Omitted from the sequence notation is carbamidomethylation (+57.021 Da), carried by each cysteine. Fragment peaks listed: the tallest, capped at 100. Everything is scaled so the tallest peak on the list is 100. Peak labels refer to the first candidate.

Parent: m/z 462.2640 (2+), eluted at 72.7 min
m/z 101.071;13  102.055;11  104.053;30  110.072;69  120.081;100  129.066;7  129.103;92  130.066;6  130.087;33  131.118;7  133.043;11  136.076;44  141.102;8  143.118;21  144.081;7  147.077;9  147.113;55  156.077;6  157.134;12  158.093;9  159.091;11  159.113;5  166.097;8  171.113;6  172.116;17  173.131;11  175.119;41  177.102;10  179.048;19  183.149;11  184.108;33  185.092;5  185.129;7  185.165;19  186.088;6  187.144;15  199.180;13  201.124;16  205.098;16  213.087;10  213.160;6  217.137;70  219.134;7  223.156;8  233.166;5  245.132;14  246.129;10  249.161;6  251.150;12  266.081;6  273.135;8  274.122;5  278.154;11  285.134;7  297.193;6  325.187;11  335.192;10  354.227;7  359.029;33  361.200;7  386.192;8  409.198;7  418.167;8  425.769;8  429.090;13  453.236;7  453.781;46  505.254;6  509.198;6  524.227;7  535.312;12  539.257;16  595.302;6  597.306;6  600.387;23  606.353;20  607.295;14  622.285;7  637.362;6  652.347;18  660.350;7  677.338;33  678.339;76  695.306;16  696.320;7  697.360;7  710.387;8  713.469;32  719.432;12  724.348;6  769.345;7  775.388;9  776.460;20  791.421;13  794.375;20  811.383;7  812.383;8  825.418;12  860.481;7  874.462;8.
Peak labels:
y1 147.113
y3 335.192
y5 535.312
y6 606.353
y7 719.432
y8 776.460
b2 205.098
y1-H2O 129.103
y1-NH3 130.087
a2 177.102
immonium F 120.081
Putative peptide: FGLATVSTK
Conf.: 99%
Other contenders: none
Molecular formula: C42H70N10O13
Monoisotopic mass: 922.5124 Da
Backbone bonds with an ion: 6 of 8
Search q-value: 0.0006
Order not shown by the fragments: T5-V6, S7-T8

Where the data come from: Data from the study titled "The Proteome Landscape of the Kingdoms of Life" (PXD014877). Sample conditions: organism: Gallus gallus; fraction: high-pH fraction 7. enzyme=trypsin. The instrument in this experiment was Q Exactive; ions were fragmented by HCD.